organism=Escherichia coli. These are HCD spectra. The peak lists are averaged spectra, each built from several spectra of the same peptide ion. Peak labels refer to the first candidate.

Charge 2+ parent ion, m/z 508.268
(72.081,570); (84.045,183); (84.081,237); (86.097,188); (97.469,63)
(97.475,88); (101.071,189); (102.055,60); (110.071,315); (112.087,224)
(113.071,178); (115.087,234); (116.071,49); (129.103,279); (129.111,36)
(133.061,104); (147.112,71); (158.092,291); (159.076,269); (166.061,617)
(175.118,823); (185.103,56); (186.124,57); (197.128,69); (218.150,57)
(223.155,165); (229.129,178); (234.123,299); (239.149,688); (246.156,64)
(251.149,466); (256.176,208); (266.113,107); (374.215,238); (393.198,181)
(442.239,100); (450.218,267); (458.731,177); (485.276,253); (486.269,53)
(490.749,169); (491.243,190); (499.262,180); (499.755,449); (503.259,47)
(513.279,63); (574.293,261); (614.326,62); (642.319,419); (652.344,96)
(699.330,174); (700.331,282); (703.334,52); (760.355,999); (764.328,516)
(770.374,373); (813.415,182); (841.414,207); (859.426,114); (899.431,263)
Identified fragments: y7 = 760.36; y1 = 175.12; b2-NH3 = 239.15; imm. V = 72.08; prec-NH3^2 = 499.76; b6 = 642.32; b7 = 770.37; y1-NH3 = 158.09; y8-NH3^2 = 450.22; y8-NH3 = 899.43; y5 = 574.29; a5 = 485.28; y3 = 374.22; imm. R-NH3 = 112.09; b2 = 256.18; b8 = 841.41; imm. Q = 101.07; imm. E-H2O = 84.05; a8 = 813.42; prec-H2O^2 = 499.26; y2-NH3 = 229.13; y8^2 = 458.73; b4 = 442.24; y2 = 246.16; b5 = 513.28; a6 = 614.33; imm. E = 102.06; y6 = 703.33; y4 = 503.26; imm. R = 129.11
Candidate: VRGEAEQAR
Conf.: 99%
Could also be: none in contention
Chemical formula: C40H70N16O15
Monoisotopic mass: 1014.5207 Da
Matched intensity: 59%
Bonds covered: 8 of 8
Taxon: Escherichia coli